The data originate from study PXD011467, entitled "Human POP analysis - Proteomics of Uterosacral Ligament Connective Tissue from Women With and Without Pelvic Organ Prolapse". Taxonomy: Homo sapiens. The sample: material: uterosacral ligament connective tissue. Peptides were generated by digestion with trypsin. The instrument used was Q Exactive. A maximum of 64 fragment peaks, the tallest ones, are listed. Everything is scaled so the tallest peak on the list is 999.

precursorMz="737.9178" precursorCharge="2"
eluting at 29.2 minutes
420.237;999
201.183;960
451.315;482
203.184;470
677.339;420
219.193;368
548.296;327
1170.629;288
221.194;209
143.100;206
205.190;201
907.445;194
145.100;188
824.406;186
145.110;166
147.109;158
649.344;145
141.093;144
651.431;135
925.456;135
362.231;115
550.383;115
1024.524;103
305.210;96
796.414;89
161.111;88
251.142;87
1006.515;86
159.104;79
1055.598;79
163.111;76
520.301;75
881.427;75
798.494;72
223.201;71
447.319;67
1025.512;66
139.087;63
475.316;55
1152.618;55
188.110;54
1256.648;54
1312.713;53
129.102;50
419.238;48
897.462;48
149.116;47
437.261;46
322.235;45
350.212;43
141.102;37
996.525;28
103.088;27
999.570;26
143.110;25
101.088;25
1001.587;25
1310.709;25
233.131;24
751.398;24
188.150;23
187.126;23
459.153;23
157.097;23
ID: [iTRAQ8plex]-DQEFTVK[iTRAQ8plex] [firm]
Mods: an iTRAQ 8-plex tag on the N-terminus and an iTRAQ 8-plex tag on K7; Chemical formula: C52[13C]14H107N15[15N]2O20; Theoretical neutral mass: 1473.8289 Da; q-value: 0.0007; Protein match: Filamin-A (FLNA, P21333); Protein positions: 988-994; Order not shown by the fragments: none
Identified fragments:
- b1, 420.237
- y1, 451.315
- b3, 677.339
- b2, 548.296
- b5-H2O, 907.445
- b4, 824.406
- a3, 649.344
- y3, 651.431
- b5, 925.456
- y2, 550.383
- b6, 1024.524
- cleaved tag, 305.210
- a4, 796.414
- b6-H2O, 1006.515
- y6, 1055.598
- a2, 520.301
- y4, 798.494
- a5, 897.462
- a6, 996.525